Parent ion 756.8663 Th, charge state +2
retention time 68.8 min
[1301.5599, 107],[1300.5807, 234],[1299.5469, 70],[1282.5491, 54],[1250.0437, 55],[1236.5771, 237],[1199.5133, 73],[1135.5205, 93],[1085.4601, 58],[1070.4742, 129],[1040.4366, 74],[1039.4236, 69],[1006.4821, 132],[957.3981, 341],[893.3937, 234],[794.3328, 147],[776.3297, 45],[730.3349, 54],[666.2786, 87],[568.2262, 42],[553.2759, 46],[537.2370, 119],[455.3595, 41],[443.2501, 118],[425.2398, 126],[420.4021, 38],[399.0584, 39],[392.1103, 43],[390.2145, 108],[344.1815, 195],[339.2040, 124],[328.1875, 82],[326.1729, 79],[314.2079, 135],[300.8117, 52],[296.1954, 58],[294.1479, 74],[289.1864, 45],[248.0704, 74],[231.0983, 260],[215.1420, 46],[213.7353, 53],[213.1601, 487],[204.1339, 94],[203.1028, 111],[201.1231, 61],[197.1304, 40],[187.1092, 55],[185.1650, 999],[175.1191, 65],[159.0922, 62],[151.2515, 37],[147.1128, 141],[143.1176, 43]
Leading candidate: VITELYQENEM(+15.99)K - near certain
PTMs: oxidation on M11
Elemental formula: C65H105N15O24S
Share of listed intensity explained: 70%
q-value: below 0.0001
Precursor neutral mass: 1511.718 Da
Residues whose order the peaks leave open: V1-I2, N9-E10
Peak assignments:
a2 185.17
b2 213.16
y7 957.40
internal TE 231.10
y10-CH4SO 1236.58
y10 1300.58
internal ITE 344.18
y6 794.33
y1 147.11
b3 314.21
y8-CH4SO 1006.48
y8 1070.47
b4-H2O 425.24
y4 537.24
b4 443.25
internal TE-CO 203.10
y9-CH4SO 1135.52
y5 666.28
internal ITE-H2O 326.17
y2 294.15
y9 1199.51
b3-H2O 296.20
y10-H2O 1282.55
y6-CH4SO 730.33
y6-H2O 776.33

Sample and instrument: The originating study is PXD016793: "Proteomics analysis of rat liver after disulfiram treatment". The origin of the sample is Rattus norvegicus. Recorded for this sample: strain: Sprague-Dawley; material: liver; treatment: none (standard diet alone); dose: 0 mg/kg body weight; medium: standard diet; time: 12 weeks. The sample was digested using trypsin. Which instrument and fragmentation? Q Exactive and HCD.